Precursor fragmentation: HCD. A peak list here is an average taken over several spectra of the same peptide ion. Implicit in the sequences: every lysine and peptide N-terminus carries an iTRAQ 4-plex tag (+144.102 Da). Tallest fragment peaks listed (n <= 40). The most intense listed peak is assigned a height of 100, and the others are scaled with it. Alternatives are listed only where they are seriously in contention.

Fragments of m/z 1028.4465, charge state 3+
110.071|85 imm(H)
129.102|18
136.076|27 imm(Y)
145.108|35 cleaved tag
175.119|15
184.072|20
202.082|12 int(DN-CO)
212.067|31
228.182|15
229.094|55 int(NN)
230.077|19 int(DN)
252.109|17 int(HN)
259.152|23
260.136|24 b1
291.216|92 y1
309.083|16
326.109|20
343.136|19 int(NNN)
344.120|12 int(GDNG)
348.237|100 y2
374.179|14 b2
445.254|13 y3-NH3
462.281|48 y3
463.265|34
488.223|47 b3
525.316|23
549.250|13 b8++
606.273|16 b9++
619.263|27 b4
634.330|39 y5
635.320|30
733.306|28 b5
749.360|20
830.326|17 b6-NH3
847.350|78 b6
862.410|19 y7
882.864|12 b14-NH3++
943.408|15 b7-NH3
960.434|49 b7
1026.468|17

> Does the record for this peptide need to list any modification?
No, none to report.

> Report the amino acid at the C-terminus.
Lysine, symbol K.

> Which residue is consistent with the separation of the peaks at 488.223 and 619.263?
The gap amounts to 131.040; the matching residue is methionine (M) at residue mass 131.040.

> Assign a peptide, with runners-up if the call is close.
DNNMNNIHNNNNNNYNYNNGDNGK - 99%

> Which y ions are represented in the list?
y1, y2, y3, y5 and y7.

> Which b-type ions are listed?
b1, b2, b3, b4, b5, b6, b7, b8 and b9.

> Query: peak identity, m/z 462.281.
That's y3 at m/z 462.281, in other words the last 3 residues (NGK), charge 1+.